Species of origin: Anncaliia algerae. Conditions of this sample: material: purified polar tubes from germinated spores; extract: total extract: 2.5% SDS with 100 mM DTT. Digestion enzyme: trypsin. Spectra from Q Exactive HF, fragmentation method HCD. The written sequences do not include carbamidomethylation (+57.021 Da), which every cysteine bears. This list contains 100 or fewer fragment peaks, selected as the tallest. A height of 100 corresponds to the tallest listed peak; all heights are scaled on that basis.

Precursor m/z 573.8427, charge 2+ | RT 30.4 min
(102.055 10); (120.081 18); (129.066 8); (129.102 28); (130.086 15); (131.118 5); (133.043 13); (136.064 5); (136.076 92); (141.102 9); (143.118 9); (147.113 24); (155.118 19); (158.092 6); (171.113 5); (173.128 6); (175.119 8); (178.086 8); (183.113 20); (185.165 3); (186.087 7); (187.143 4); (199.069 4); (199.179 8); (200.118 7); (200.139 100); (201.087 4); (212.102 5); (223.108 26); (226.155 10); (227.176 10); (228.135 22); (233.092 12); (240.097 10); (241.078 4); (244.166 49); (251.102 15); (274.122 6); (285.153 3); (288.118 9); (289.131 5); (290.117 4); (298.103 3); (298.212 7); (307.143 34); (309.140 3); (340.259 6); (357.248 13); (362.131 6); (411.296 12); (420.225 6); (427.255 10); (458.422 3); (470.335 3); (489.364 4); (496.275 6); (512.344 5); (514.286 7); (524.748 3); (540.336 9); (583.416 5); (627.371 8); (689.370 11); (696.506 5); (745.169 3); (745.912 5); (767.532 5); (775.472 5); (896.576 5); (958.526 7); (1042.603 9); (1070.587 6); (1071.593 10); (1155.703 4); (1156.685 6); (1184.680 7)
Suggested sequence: YSEALLIIPK (0.99)
Mods: none; Molecular formula: C55H91N11O15; Mass error: +1.1 ppm; Explained intensity: 42%; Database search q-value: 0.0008; Source protein: T-complex protein 1, alpha subunit (H312_01621, A0A059F1W6)
Annotation: y1+ +K 147.113, y2+ +P 244.166, y3+ +I 357.248, y4+ +I 470.335, y5+ +L 583.416, y6+ +L 696.506, y7+ +A 767.532, y8+ +E 896.576, b2+ +YS 251.102, y1-H2O+ 129.102, y1-NH3+ 130.086, y2-H2O+ 226.155, b2-H2O+ 233.092, b3-H2O+ 362.131, a2+ 223.108, int. SEA 288.118, int. ALL 298.212, int. LLI 340.259, int. ALLI 411.296, int. EALL 427.255, imm(E) 102.055, imm(Y) 136.076